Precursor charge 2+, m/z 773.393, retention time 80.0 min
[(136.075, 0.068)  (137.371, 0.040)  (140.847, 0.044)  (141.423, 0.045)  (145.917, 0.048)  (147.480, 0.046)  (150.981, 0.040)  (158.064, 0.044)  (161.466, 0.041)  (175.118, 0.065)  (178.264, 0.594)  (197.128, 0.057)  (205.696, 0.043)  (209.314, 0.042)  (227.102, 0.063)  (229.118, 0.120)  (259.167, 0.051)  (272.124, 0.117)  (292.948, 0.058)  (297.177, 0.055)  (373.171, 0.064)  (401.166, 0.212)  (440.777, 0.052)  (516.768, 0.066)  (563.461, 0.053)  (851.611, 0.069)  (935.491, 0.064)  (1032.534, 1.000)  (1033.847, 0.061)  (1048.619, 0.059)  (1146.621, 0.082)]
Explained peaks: 1032.534 y8 | 401.166 b4 | 229.118 internal VE | 272.124 b3 | 516.768 y8²⁺ | 175.118 y1 | 373.171 a4
Peptide: GDVEIPFEEILER, probable
Modifications: none
Chemical formula: C69H108N16O24
Theoretical neutral mass: 1544.7722 Da
Matched intensity: 47%
Observed mass: 1544.771 Da
Order not fixed by the main ion series: G1-V3, P6-E12

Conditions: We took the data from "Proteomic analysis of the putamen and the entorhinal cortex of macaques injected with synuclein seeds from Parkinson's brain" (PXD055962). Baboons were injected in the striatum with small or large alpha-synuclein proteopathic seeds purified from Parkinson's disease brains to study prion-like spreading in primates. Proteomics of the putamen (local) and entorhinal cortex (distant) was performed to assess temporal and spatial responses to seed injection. Sample conditions: organism: Papio (baboon). Cleavage enzyme: trypsin. The spectra come from Orbitrap Fusion Lumos, and fragmentation was by HCD.